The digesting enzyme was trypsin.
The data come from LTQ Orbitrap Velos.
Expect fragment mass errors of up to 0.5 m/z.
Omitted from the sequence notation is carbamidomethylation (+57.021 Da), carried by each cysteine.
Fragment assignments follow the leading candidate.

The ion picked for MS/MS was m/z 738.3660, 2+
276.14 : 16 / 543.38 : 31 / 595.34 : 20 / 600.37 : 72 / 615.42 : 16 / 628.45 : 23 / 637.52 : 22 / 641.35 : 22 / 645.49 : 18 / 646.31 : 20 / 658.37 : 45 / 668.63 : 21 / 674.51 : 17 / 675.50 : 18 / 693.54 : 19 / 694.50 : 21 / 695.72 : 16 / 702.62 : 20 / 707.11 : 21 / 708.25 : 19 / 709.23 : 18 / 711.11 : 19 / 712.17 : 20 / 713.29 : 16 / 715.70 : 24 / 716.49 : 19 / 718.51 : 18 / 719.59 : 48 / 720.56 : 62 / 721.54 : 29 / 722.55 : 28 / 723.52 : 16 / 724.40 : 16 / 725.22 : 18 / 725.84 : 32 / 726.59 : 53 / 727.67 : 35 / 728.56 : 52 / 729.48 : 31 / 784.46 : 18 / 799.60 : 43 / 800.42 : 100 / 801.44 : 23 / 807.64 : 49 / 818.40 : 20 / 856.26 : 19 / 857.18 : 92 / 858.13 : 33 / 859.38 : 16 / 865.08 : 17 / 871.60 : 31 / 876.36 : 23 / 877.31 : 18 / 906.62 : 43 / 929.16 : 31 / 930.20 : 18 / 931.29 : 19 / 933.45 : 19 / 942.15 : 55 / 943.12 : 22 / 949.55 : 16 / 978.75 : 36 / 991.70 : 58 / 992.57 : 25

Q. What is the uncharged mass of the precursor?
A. 1474.717 Da, obtained as 2 × (m/z − 1.00728).

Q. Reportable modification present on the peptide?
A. Reportable modification: yes; dioxidation on W7.

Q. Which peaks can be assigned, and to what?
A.
- y2, 276.14
- y5, 543.38
- y6, 600.37
- y7, 818.40
- y8, 949.55
- y11++, 646.31
- b6, 658.37
- b7, 876.36
- b8, 933.45
- b6-NH3, 641.35
- b7-NH3, 859.38

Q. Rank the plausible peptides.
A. ALLNDMW(diox)GPGLTR (high)

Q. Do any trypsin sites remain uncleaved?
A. There are none.